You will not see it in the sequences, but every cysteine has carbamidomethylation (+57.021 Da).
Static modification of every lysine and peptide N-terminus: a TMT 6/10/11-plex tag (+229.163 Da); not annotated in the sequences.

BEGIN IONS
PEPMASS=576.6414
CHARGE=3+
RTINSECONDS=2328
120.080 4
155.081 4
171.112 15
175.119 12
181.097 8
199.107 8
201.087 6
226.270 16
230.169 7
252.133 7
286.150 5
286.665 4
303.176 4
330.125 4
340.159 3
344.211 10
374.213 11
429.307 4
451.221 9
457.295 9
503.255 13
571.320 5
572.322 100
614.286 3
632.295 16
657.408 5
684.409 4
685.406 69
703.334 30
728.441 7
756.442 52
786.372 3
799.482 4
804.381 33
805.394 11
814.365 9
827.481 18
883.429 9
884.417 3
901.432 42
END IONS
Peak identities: 572.322 b(3); 685.406 b(4); 756.442 b(5); 901.432 y(8); 804.381 y(7); 703.334 y(6); 827.481 b(6); 632.295 y(5); 171.112 int(PT-CO); 503.255 y(4); 175.119 y(1); 374.213 y(3); 344.211 b(1); 457.295 b(2); 883.429 y(8)-H2O; 451.221 y(8)++; 181.097 int(PT-H2O); 199.107 int(PT); 252.133 y(4)++; 230.169 tag ion; 201.087 int(AE); 657.408 a(4); 286.150 y(2)-NH3; 330.125 int(AEE); 303.176 y(2); 799.482 a(6); 614.286 y(5)-H2O; 786.372 y(7)-H2O
First choice: NLDLAAPTAEEAQR
How sure: near certain
Calculated mass: 1726.9053 Da | Precursor error: -1.7 ppm | Backbone bonds with an ion: 13 of 13 | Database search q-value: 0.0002 | Protein: 1-phosphatidylinositol 4,5-bisphosphate phosphodiesterase delta-3 (PLCD3, Q8N3E9) | Organism: Homo sapiens | Order not shown by the fragments: none

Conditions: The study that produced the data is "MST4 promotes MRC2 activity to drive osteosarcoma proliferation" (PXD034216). The material is from Homo sapiens. Sample details: strain: SaOS-2; material: osteosarcoma cells; tmt mix: MST4 overexpression and empty vector control, three replicates each. Proteins were cut into peptides with trypsin. How were the spectra acquired? On Orbitrap Fusion, using HCD.